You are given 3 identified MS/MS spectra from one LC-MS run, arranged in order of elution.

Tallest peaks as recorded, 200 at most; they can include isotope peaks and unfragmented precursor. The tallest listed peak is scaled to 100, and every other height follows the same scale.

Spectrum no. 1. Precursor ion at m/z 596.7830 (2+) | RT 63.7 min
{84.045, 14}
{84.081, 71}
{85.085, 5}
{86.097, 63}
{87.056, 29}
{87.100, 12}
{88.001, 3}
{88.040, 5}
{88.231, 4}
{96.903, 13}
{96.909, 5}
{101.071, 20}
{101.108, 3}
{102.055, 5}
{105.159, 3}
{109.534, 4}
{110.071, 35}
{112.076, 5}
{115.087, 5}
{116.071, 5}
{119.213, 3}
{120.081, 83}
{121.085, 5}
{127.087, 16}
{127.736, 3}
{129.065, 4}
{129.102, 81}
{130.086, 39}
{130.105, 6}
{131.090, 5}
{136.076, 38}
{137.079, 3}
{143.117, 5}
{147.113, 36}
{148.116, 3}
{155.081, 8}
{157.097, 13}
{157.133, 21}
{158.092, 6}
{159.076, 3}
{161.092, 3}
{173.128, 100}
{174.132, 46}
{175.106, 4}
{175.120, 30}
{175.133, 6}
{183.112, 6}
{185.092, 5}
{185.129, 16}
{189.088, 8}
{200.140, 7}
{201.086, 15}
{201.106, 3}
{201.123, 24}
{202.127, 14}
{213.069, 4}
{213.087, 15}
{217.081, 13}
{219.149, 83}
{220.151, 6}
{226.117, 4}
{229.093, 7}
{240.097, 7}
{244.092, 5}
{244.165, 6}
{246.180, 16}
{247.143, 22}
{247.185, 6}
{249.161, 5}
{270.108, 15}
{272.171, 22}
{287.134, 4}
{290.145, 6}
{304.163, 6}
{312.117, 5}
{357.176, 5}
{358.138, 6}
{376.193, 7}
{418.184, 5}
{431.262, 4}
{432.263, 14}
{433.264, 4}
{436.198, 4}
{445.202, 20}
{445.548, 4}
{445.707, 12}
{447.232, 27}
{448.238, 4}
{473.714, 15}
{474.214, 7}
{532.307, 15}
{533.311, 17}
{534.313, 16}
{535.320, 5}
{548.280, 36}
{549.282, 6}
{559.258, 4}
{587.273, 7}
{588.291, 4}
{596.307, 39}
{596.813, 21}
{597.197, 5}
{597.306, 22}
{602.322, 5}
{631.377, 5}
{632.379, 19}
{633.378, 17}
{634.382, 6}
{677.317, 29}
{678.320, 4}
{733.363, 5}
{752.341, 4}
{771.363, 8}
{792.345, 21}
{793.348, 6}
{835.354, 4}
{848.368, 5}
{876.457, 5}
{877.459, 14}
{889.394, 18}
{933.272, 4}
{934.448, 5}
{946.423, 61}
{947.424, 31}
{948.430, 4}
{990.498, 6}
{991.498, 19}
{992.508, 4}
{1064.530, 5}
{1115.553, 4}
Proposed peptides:
- VFGPDETASNR (confidence 0.99)
Peak labels: {"219.15": "a(2)", "120.08": "Imm-F", "946.42": "y(9)", "548.28": "y(5)", "947.42": "y(9) isotope", "175.12": "y(1)", "87.06": "Imm-N", "677.32": "y(6)", "447.23": "y(4)", "247.14": "b(2)", "792.35": "y(7)", "445.20": "y(8) 2+", "889.39": "y(8)", "270.11": "GPD internal", "473.71": "y(9) 2+", "84.05": "Imm-E-H2O", "445.71": "y(8) 2+ isotope", "376.19": "y(3)", "474.21": "y(9) 2+ isotope", "304.16": "b(3)", "220.15": "a(2) isotope", "793.35": "y(7) isotope", "158.09": "y(1)-NH3", "549.28": "y(5) isotope", "88.04": "Imm-D", "121.09": "Imm-F isotope", "102.06": "Imm-E", "948.43": "y(9) 2nd isotope", "448.24": "y(4) isotope", "678.32": "y(6) isotope", "436.20": "y(8)-H2O 2+"}

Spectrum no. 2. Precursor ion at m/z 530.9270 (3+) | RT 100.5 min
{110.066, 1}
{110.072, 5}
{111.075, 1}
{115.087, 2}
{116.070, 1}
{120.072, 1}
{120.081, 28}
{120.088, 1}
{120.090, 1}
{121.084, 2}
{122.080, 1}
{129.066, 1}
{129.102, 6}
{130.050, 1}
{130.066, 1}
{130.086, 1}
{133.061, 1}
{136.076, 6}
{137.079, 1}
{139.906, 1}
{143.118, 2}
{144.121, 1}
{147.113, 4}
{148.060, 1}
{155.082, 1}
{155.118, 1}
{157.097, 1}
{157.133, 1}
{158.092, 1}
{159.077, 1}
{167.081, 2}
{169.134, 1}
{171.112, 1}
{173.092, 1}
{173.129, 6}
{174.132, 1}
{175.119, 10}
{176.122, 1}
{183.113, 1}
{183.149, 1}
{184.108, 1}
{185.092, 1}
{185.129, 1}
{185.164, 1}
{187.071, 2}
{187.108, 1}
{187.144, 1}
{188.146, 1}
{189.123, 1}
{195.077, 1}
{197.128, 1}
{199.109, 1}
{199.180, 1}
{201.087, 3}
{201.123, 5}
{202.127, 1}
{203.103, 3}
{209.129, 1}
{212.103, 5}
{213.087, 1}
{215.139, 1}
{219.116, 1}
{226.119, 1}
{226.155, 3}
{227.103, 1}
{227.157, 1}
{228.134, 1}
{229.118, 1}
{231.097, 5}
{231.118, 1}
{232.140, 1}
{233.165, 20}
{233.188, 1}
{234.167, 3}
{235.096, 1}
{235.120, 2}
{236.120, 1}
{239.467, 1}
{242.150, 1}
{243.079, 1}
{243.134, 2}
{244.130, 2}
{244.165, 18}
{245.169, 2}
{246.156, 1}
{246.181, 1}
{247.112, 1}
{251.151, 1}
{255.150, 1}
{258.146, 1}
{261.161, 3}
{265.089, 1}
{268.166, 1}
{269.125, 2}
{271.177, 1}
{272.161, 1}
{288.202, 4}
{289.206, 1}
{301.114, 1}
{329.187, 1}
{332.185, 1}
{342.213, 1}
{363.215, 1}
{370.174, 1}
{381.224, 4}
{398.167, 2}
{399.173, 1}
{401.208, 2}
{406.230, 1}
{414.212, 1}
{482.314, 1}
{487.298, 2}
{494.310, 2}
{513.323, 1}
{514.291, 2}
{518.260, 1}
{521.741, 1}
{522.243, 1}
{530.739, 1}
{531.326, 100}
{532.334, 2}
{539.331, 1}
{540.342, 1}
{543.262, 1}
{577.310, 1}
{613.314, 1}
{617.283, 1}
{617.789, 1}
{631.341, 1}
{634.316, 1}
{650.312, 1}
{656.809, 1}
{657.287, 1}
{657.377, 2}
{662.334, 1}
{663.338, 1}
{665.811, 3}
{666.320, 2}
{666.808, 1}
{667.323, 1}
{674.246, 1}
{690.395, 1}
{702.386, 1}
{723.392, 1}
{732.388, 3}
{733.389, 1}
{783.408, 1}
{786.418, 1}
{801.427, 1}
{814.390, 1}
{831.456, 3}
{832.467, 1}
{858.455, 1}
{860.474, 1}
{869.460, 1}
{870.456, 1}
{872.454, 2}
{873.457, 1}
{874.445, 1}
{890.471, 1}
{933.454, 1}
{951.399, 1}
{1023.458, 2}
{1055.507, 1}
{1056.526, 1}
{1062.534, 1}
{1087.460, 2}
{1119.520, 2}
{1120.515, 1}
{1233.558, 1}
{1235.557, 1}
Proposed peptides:
- IFPNGEM(+15.99)EYLHPK (confidence 0.99)
Peak labels: {"120.08": "Imm-F", "233.17": "a(2)", "244.17": "y(2)", "129.10": "y(1)-H2O", "136.08": "Imm-Y", "110.07": "Imm-H", "212.10": "PN internal", "147.11": "y(1)", "381.22": "y(3)", "261.16": "b(2)", "226.16": "y(2)-H2O", "234.17": "a(2) isotope", "665.81": "y(11) 2+", "398.17": "PNGE internal", "269.13": "PNG internal", "494.31": "y(4)", "121.08": "Imm-F isotope", "245.17": "y(2) isotope", "657.38": "y(5)", "1119.52": "y(9)", "235.12": "HP internal", "187.07": "GE internal", "786.42": "y(6)", "184.11": "PN-CO internal", "130.09": "y(1)-NH3", "363.22": "y(3)-H2O", "674.25": "PNGEM(+15.99)E internal", "1120.52": "y(9) isotope", "301.11": "NGE internal", "933.45": "y(7)", "137.08": "Imm-Y isotope", "414.21": "YLH internal", "251.15": "LH internal", "869.46": "y(7)-CH4SO", "617.28": "y(10) 2+", "227.16": "y(2)-H2O isotope", "1233.56": "y(10)", "617.79": "y(10) 2+ isotope", "159.08": "GE-CO internal", "543.26": "EYLH internal", "399.17": "PNGE internal isotope", "111.08": "Imm-H isotope", "329.19": "y(5) 2+", "656.81": "y(11)-H2O 2+"}

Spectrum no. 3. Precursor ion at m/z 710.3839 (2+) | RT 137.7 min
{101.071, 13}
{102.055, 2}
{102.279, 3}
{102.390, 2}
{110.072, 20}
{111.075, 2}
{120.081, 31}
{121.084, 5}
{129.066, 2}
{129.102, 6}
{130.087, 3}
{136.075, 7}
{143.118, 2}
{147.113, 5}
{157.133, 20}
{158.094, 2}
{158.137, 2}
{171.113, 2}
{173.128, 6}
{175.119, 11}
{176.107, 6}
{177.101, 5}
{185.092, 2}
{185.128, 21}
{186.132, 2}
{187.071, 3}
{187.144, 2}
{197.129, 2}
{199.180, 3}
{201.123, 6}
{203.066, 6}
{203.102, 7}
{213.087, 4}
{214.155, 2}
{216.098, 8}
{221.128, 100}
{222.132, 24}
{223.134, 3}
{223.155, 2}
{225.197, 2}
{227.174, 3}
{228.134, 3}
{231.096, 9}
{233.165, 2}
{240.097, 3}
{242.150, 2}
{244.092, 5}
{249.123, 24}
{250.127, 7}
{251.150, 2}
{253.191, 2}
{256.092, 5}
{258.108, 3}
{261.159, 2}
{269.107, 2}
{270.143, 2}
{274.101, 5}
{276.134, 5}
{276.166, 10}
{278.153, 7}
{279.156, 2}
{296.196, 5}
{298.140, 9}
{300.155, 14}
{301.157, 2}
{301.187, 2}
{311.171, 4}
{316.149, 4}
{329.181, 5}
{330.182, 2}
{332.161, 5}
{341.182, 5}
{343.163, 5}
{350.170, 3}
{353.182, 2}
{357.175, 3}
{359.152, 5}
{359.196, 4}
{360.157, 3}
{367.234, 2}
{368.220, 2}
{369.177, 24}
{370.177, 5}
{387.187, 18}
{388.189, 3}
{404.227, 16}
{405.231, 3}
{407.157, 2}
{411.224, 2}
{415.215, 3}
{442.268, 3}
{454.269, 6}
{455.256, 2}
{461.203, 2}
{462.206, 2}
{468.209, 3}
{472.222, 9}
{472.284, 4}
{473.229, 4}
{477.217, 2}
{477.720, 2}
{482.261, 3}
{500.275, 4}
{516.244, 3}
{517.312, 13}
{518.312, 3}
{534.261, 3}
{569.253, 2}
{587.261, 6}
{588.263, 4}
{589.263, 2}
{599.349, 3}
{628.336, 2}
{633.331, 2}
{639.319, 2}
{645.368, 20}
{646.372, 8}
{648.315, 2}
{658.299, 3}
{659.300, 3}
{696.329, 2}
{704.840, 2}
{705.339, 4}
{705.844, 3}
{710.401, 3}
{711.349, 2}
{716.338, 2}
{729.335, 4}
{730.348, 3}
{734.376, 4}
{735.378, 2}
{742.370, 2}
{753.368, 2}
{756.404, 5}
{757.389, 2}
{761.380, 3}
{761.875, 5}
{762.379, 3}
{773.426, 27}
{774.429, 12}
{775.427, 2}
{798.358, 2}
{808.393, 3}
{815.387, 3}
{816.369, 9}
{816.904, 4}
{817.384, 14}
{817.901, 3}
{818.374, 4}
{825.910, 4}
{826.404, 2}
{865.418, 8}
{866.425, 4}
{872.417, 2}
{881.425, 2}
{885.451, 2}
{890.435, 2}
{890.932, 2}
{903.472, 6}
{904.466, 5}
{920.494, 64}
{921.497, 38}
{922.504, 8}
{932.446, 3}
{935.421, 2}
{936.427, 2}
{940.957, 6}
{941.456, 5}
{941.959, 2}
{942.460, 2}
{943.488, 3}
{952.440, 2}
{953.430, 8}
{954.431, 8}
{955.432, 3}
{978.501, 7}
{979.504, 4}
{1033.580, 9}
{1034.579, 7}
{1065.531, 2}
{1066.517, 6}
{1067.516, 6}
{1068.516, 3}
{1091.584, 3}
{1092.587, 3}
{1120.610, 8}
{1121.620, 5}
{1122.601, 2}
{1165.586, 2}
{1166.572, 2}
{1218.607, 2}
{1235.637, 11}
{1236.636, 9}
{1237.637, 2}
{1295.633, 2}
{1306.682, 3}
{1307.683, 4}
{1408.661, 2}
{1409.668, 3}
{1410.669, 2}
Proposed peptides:
- IADSIFQQIQTR (confidence 0.90)
Peak labels: {"920.49": "y(7)", "921.50": "y(7) isotope", "120.08": "Imm-F", "773.43": "y(6)", "369.18": "b(4)-H2O", "185.13": "b(2)", "645.37": "y(5)", "157.13": "a(2)", "387.19": "b(4)", "404.23": "y(3)", "300.16": "b(3)", "517.31": "y(4)", "101.07": "Imm-Q", "774.43": "y(6) isotope", "1235.64": "y(10)", "175.12": "y(1)", "276.17": "y(2)", "298.14": "DSI-H2O internal", "1236.64": "y(10) isotope", "1033.58": "y(8)", "1120.61": "y(9)", "922.50": "y(7) 2nd isotope", "646.37": "y(5) isotope", "1034.58": "y(8) isotope", "756.40": "y(6)-NH3", "1121.62": "y(9) isotope", "274.10": "ADS internal", "370.18": "b(4)-H2O isotope", "256.09": "ADS-H2O internal", "121.08": "Imm-F isotope", "316.15": "DSI internal", "500.28": "b(5)", "1307.68": "y(11) isotope", "518.31": "y(4) isotope", "1306.68": "y(11)", "482.26": "b(5)-H2O", "388.19": "b(4) isotope", "405.23": "y(3) isotope", "158.14": "a(2) isotope", "1237.64": "y(10) 2nd isotope", "757.39": "b(7)-H2O", "628.34": "y(5)-NH3", "775.43": "y(6) 2nd isotope", "885.45": "b(8)-H2O", "158.09": "y(1)-NH3", "1218.61": "y(10)-NH3", "301.16": "b(3) isotope", "186.13": "b(2) isotope"}

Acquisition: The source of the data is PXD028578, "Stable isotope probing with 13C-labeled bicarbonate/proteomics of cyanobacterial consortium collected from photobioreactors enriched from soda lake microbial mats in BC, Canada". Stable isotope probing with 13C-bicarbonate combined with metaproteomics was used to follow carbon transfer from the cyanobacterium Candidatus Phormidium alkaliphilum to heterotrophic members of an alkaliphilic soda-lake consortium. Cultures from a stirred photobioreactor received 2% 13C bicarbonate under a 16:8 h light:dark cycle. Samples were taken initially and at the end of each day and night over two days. Sample details: organism: cyanobacterial consortium (Candidatus Phormidium alkaliphilum with heterotrophic bacteria); material: cell pellet; treatment: 13C-bicarbonate (2% 13C); setting: stirred photobioreactor, 16:8 h light:dark. The protein sample was treated with trypsin for digestion. Fragmentation was carried out by HCD, with Q Exactive as the instrument.